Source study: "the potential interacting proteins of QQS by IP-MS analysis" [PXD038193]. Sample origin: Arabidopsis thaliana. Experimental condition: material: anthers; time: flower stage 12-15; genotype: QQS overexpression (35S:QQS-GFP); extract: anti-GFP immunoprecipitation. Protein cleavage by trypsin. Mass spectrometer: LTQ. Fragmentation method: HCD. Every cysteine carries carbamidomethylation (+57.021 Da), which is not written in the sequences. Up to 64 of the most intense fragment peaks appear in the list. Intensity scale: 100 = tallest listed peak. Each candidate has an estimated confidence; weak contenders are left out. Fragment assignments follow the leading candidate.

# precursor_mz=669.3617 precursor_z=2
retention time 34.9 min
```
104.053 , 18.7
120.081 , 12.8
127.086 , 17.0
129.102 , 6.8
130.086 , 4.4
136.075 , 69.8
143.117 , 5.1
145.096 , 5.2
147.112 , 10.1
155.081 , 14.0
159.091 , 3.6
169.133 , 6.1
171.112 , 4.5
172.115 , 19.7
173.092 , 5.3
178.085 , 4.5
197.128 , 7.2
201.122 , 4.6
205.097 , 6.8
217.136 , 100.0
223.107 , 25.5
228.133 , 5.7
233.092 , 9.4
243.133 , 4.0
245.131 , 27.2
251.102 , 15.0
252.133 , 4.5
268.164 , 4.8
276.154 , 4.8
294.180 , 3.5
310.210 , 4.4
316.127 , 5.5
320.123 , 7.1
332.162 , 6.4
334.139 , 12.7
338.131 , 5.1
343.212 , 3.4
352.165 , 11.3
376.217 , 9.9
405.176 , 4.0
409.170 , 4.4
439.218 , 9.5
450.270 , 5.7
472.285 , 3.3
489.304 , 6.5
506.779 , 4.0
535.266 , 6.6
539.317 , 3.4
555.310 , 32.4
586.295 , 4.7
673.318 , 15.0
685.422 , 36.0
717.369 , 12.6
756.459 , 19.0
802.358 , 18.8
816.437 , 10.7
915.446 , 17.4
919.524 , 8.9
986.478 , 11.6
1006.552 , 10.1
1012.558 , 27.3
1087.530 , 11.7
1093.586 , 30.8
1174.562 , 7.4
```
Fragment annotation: 147.112: y1, 376.217: y4, 489.304: y5, 685.422: y7, 343.212: y7^2, 756.459: y8, 919.524: y9, 1006.552: y10, 1093.586: y11, 245.131: b2, 332.162: b3, 129.102: y1-H2O, 130.086: y1-NH3, 201.122: y2-NH3, 217.136: a2, 169.133: int. PV-CO, 197.128: int. PV, 223.107: int. SY-CO, 233.092: int. SY-H2O, 251.102: int. SY, 268.164: int. APV, 310.210: int. PVI, 320.123: int. SSY-H2O, 338.131: int. SSY, 409.170: int. SSYA, 539.317: int. PVISAA, 104.053: imm. M, 136.075: imm. Y
Best hit: MLSSYAPVISAAK (confidence 0.99)
PTMs: none; Chemical formula: C60H100N14O18S; Calculated monoisotopic mass: 1336.7061 Da; Precursor mass error: +2.1 ppm; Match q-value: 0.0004; Measured neutral mass: 1336.709 Da; Peptide ends: one end was not made by the enzyme